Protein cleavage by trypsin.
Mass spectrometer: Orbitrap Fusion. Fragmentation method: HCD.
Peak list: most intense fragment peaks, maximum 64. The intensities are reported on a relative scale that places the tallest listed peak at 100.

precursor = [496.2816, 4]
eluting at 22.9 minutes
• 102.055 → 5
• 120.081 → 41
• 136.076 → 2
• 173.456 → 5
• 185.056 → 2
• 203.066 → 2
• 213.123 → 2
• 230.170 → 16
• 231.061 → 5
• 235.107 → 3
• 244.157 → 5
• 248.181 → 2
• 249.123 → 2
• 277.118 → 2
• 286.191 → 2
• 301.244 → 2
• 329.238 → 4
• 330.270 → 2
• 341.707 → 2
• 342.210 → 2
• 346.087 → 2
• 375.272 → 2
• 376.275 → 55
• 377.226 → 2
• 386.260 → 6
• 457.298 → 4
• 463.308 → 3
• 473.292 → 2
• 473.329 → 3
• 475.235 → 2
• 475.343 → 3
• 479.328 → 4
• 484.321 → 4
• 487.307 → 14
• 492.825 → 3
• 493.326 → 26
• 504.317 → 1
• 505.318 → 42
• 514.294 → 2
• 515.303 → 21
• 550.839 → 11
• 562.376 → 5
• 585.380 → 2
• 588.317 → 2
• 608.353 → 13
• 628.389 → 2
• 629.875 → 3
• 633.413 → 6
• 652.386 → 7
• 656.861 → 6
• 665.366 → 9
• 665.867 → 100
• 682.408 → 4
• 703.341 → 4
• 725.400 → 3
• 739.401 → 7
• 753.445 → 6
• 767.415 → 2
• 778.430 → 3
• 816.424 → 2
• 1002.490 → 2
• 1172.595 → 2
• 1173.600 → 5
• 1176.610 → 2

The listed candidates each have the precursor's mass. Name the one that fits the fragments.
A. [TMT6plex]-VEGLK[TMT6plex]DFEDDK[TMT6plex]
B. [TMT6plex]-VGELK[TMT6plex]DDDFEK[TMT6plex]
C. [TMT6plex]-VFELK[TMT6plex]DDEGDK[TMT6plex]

Chosen: B ([TMT6plex]-VGELK[TMT6plex]DDDFEK[TMT6plex]).

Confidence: high, 99%
Ion assignments:
b8++ 665.867
y1 376.275
y2 505.318
F immonium 120.081
b5++ 493.326
b3 515.303
tag ion 230.170
a3 487.307
b7++ 608.353
b6++ 550.839
b9++ 739.401
y3 652.386
b2 386.260
b8-H2O++ 656.861
y2-H2O++ 244.157
int. DD 231.061
E immonium 102.055
b1 329.238
b5-H2O++ 484.321
y8-H2O++ 725.400
y4 767.415
int. DD-CO 203.066
int. DDD 346.087
int. FE-CO 249.123
b4 628.389
int. K[TMT6plex]DD 588.317
int. K[TMT6plex]D 473.292
a1 301.244
int. FE 277.118